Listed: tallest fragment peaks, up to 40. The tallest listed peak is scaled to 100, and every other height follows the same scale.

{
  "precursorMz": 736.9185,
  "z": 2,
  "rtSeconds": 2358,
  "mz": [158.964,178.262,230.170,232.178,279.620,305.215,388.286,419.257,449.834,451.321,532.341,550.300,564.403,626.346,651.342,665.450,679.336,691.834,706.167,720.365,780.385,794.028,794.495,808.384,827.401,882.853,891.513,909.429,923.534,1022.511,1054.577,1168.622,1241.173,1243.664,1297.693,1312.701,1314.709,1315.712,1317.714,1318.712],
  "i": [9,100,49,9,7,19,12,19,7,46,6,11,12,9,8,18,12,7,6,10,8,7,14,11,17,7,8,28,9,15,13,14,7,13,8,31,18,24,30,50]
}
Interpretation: [TMTpro]-NMEQ[Deamidated]TIK[TMTpro]
Estimated probability: 99%
Other possibilities: none found
Modified residues: a TMTpro tag on the N-terminus, deamidation on Q4 and a TMTpro tag on K7 | Calculated mass: 1471.8202 Da | Explained intensity: 34% | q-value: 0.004 | Observed mass: 1471.822 Da | Order not fixed by the main ion series: none
Fragment ions: 451.321 y1, 564.403 y2, 665.450 y3, 794.495 y4, 923.534 y5, 1054.577 y6, 419.257 b1, 550.300 b2, 679.336 b3, 808.384 b4, 909.429 b5, 1022.511 b6, 651.342 a3, 780.385 a4, 305.215 tag ion

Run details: Material from Mus musculus was analysed. Sample details: material: heart. The peptides result from digestion with trypsin. Mass spectrometer: Orbitrap Fusion Lumos. Fragmentation method: HCD.